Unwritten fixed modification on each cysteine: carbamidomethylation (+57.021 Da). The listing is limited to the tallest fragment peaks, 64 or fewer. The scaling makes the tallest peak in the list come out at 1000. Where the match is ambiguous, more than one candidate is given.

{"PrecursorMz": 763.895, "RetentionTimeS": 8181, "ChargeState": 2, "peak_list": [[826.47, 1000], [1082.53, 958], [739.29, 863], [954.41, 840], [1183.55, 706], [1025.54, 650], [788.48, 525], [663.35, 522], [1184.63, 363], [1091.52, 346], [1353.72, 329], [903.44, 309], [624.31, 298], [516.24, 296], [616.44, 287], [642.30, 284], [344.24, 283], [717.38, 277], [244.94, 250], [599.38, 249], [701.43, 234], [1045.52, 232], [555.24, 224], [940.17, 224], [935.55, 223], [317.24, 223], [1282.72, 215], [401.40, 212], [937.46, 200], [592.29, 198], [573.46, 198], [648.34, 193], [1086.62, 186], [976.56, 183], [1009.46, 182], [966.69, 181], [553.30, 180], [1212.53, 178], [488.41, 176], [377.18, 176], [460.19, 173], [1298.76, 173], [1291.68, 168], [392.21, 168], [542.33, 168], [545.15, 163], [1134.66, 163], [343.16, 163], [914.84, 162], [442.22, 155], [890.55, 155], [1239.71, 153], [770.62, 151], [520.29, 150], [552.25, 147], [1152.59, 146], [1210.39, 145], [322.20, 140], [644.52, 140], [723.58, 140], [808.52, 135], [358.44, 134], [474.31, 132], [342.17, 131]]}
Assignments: y(3) +LIR at 401.40, y(4) +D at 516.24, y(5) +M(ox) at 663.35, y(6) +Y at 826.47, y(7) +Q at 954.41, y(8) +A at 1025.54, y(9) +G at 1082.53, y(10) +T at 1183.55, y(10)(2+) at 592.29, y(11) +V at 1282.72, b(2) +LM at 244.94, b(3) +V at 344.24, b(6) +TGA at 573.46, b(7) +Q at 701.43, b(11) at 1239.71, y(7)-NH3 at 937.46, b(6)-H2O at 555.24, a(5) at 474.31, y(10) M+1 at 1184.63
Possible peptides:
* LMVTGAQYM(ox)DLIR - 0.99
Chemical formula: C66H111N17O20S2
Cleavages seen: 10 of 12
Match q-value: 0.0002
Precursor neutral mass: 1525.775 Da
Stretches of unproven order: L1-M2, I12-R13

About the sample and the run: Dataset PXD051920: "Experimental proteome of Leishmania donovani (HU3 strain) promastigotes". The sample was taken from Leishmania donovani. Sample details: strain: HU3; material: promastigote cells; time: mid-logarithmic growth phase; medium: RPMI with 10% fetal bovine serum and hemin. Proteins were digested with trypsin. Spectra from LTQ Orbitrap Velos. Fragments were measured at unit resolution, so match them within 0.5 m/z.